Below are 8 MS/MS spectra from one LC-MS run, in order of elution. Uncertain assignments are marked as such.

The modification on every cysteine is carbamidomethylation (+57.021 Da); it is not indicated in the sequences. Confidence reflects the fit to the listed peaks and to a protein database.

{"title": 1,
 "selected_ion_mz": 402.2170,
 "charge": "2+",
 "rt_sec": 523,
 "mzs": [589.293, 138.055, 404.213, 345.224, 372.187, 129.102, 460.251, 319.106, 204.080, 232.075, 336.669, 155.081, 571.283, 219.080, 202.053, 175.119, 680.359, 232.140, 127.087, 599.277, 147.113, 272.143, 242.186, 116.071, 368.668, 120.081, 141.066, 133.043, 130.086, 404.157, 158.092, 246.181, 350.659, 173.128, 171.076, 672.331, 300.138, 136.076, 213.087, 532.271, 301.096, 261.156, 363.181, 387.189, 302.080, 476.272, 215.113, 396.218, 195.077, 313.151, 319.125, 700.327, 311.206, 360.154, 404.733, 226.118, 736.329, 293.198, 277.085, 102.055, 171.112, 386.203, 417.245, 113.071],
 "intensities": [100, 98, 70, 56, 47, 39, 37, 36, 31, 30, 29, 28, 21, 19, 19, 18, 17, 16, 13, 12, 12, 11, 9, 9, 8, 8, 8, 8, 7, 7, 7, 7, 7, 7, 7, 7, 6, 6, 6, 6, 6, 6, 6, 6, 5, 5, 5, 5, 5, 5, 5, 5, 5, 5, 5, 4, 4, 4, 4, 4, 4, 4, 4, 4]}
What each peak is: immonium E at 102.055 | y1-NH3+ at 158.092 | y1+ at 175.119 | y3+ at 345.224 | y4+ at 460.251 | y5-H2O+ at 571.283 | y5+ at 589.293
Leading candidate: TLEDVAR (prob. 75%)

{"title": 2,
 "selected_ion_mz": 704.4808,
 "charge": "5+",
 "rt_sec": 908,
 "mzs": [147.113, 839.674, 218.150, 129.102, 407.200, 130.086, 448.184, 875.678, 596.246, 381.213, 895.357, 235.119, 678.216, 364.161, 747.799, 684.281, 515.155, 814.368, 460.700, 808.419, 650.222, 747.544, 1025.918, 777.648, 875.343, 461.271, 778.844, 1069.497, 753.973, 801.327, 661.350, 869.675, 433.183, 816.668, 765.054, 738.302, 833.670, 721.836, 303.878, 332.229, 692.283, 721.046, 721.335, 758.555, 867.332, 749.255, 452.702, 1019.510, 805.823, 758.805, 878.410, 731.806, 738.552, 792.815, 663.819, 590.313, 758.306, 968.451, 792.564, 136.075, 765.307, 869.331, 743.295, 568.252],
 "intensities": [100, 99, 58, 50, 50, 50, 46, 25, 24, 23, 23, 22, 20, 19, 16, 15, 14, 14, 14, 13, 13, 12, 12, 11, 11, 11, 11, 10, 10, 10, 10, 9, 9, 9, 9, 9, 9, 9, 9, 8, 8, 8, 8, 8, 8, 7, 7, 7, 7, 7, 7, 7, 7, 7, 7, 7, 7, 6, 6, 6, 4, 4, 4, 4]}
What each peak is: nothing assigned
Leading candidate: no peptide assigned

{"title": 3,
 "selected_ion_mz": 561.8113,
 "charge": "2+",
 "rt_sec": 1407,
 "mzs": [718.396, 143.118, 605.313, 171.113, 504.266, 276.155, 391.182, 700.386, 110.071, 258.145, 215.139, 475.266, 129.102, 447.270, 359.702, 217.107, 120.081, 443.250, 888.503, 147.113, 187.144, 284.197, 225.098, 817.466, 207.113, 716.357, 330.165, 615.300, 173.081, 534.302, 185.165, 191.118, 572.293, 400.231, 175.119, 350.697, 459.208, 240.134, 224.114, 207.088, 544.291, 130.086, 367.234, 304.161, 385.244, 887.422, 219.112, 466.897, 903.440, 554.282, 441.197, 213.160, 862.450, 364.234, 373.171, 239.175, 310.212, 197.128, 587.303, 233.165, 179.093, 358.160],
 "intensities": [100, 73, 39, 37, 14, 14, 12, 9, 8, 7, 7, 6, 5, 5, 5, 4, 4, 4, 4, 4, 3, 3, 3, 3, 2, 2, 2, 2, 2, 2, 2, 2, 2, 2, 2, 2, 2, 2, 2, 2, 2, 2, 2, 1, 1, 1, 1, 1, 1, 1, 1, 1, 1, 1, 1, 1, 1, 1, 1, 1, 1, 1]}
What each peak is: nothing assigned
Leading candidate: unknown

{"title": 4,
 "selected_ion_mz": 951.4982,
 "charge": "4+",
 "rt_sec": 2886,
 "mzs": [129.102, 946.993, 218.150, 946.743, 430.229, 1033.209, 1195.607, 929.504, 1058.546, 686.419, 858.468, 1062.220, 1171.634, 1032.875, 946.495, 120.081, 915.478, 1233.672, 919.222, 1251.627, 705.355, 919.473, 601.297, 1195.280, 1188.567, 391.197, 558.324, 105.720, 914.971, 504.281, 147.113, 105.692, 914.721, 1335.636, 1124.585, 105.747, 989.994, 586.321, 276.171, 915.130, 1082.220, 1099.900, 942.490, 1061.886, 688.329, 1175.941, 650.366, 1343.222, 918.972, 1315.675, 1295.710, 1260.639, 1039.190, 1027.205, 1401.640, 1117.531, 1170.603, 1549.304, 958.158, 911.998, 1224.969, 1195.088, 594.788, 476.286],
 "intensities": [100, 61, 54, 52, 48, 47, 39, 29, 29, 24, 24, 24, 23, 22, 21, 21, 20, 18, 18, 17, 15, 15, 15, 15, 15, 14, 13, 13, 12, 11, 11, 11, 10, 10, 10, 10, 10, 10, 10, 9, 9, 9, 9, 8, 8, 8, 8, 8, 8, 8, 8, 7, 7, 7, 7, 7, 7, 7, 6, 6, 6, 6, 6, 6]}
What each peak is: nothing assigned
Leading candidate: unassigned

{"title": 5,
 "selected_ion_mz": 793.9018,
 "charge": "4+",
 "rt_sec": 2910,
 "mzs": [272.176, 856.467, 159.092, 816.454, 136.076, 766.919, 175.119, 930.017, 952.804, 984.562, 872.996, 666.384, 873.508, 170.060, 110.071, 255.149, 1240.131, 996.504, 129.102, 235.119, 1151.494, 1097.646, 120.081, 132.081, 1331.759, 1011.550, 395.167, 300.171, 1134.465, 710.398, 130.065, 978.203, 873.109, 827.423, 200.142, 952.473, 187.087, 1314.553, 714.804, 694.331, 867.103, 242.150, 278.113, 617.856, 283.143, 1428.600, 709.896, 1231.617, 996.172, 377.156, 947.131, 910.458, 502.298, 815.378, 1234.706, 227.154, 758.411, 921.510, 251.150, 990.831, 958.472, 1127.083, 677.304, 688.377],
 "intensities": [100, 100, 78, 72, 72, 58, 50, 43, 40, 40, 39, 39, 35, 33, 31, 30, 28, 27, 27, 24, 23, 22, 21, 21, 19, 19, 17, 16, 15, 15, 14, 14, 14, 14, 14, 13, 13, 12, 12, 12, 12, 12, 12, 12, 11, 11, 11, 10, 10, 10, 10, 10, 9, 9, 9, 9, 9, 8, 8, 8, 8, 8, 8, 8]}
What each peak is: immonium H at 110.071 | immonium Y at 136.076 | immonium W at 159.092 | y1+ at 175.119 | int(HP) at 235.119 | int(IQ) at 242.150 | int(HL) at 251.150 | a2+ at 272.176 | int(YN) at 278.113 | b2+ at 300.171 | int(QEH-H2O) at 377.156 | int(QEH) at 395.167 | y4+ at 502.298 | y10++ at 617.856 | y11++ at 666.384 | b5-NH3+ at 677.304 | y5+ at 688.377 | b5+ at 694.331 | y12++ at 709.896 | y12++ isotope at 710.398 | b11++ at 714.804 | y13-NH3++ at 758.411 | y13++ at 766.919 | y14++ at 816.454 | y7+ at 856.467 | y15++ at 872.996 | y16-NH3++ at 921.510 | y16++ at 930.017 | y24+++ at 958.472 | y8+ at 984.562 | y25+++ at 996.172 | y25+++ isotope at 996.504 | y17++ at 1011.550 | y9+ at 1097.646 | y19++ at 1127.083 | b9-NH3+ at 1134.465 | b9+ at 1151.494 | y21-NH3++ at 1231.617 | y10+ at 1234.706 | y21++ at 1240.131 | b10+ at 1314.553 | y11+ at 1331.759 | b11+ at 1428.600
Leading candidate: WIQEHPECAYNLVNSPHLKPAWVLDR (prob. 99%)

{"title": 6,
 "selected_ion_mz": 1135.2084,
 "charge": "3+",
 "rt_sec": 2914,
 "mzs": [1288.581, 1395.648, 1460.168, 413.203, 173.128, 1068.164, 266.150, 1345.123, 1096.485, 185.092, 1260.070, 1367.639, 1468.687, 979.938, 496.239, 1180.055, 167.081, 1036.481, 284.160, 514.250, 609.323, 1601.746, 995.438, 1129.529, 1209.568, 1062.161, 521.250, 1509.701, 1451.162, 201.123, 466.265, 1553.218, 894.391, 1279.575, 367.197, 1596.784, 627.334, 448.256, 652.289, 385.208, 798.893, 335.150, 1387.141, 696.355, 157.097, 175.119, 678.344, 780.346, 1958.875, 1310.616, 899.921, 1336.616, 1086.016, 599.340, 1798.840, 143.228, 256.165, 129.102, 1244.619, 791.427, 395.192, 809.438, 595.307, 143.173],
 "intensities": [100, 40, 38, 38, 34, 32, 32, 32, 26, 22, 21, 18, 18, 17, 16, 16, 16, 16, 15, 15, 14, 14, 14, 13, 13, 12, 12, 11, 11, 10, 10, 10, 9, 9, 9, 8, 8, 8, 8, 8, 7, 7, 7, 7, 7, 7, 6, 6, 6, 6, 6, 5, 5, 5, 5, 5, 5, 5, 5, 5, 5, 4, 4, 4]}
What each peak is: nothing assigned
Leading candidate: no reliable match

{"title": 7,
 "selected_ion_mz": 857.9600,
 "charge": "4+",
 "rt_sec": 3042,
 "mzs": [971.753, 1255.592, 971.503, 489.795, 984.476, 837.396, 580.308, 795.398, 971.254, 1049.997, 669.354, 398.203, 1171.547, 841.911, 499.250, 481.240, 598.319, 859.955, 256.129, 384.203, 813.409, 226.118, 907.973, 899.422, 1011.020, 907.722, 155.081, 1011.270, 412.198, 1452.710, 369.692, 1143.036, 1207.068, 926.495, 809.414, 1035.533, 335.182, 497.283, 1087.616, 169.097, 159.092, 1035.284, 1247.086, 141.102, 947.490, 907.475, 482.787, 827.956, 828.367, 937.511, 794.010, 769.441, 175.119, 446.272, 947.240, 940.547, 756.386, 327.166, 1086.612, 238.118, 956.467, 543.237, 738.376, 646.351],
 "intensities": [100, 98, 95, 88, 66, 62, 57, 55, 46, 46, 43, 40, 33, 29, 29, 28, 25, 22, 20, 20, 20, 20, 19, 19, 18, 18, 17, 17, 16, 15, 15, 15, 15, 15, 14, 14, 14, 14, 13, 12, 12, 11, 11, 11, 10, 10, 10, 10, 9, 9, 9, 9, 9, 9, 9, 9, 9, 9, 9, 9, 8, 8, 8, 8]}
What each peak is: nothing assigned
Leading candidate: unassigned

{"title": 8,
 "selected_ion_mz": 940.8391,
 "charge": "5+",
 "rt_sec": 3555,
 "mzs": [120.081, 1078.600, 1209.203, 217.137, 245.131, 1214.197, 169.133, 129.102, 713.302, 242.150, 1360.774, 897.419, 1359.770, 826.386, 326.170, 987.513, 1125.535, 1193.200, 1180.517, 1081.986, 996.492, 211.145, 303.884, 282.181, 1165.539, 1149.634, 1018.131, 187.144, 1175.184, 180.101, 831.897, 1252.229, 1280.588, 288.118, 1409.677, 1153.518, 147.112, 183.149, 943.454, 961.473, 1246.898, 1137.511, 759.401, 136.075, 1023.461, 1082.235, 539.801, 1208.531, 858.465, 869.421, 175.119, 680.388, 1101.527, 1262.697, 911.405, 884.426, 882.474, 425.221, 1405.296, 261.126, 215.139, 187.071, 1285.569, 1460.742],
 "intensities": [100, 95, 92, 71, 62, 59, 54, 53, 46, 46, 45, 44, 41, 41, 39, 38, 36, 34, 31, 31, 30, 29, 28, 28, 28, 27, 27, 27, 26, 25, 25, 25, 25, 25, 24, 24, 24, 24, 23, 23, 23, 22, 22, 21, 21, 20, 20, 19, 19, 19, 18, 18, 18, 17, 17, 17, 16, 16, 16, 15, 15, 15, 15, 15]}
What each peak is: nothing assigned
Leading candidate: no reliable match
Several fragments fit a peptide of similar m/z: IVAFADAAVEPIDFPIAPVYAASMVLK/3 at m/z 940.18, with y1+ at 147.112 | b8+ at 759.401 | y8+ at 882.474 | b10+ at 987.513 | y10+ at 1078.600 | y11+ at 1149.634 | y13+ at 1359.770

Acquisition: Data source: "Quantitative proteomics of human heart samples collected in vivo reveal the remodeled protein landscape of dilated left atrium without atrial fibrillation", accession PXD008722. In terms of species, the sample is from Homo sapiens. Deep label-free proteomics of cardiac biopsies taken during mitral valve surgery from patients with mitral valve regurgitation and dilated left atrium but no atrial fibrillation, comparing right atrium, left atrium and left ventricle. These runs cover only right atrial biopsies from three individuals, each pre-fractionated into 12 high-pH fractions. Sample conditions: material: right atrium biopsy; clinical group: mitral valve regurgitation; fraction: 5. Protease used: trypsin. Instrument used: Q Exactive. Fragmentation used: HCD.